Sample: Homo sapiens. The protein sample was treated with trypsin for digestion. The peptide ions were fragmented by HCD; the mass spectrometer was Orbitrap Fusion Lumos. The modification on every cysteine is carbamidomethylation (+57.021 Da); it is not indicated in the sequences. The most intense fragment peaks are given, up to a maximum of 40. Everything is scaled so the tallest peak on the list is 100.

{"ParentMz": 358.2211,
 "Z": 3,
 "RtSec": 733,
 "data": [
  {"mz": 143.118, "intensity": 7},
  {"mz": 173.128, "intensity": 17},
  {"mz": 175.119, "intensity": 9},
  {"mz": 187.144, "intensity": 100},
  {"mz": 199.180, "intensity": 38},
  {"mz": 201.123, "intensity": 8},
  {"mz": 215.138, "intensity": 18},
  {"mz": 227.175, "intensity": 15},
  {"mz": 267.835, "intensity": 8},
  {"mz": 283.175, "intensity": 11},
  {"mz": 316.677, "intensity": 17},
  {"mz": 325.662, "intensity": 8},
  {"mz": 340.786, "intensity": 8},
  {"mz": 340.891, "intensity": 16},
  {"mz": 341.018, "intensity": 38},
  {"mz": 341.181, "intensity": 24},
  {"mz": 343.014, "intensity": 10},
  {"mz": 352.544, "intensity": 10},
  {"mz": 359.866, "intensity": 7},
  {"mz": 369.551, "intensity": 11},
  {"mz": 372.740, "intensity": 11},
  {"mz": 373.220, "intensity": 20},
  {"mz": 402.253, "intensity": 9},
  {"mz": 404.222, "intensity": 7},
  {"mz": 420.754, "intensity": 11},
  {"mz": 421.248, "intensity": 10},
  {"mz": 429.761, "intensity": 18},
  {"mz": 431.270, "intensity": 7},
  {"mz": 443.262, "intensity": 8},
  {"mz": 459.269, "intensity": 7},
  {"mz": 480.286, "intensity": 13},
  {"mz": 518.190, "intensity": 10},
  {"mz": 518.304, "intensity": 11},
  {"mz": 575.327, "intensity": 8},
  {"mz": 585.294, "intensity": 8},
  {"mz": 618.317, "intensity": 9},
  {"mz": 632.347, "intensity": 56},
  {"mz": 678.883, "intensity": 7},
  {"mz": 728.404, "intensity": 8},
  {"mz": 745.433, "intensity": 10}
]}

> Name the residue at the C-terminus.
R, arginine.

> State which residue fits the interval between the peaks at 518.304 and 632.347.
A difference of 114.043 is observed; it matches asparagine (N), residue mass 114.043.

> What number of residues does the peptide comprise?
Peptide length = 8 residues.

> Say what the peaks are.
| m/z | ion |
|---|---|
| 175.119 | y1 +R |
| 518.304 | y3 +TK(+114.04) |
| 632.347 | y4 +N |
| 316.677 | y4(2+) |
| 745.433 | y5 +L |
| 373.220 | y5(2+) |
| 429.761 | y6(2+) +L |
| 215.138 | b2 +TI |
| 728.404 | y5-NH3 |
| 420.754 | y6-H2O(2+) |
| 421.248 | y6-NH3(2+) |
| 187.144 | a2 |
| 352.544 | p-NH3(3+) |
| 199.180 | IL-CO internal |
| 227.175 | IL internal |

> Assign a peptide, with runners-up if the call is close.
TILLNTK(+114.04)R
Posterior probability: 98%

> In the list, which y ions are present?
y1, y3, y4, y5 and y6.

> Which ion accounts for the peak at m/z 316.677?
You are looking at y4(2+) at m/z 316.677, which corresponds to the last 4 residues (NTKR), charge 2+.

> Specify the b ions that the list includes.
b2.

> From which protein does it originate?
Ras GTPase-activating-like protein IQGAP1 (IQGAP1, P46940), residues 1383 to 1390.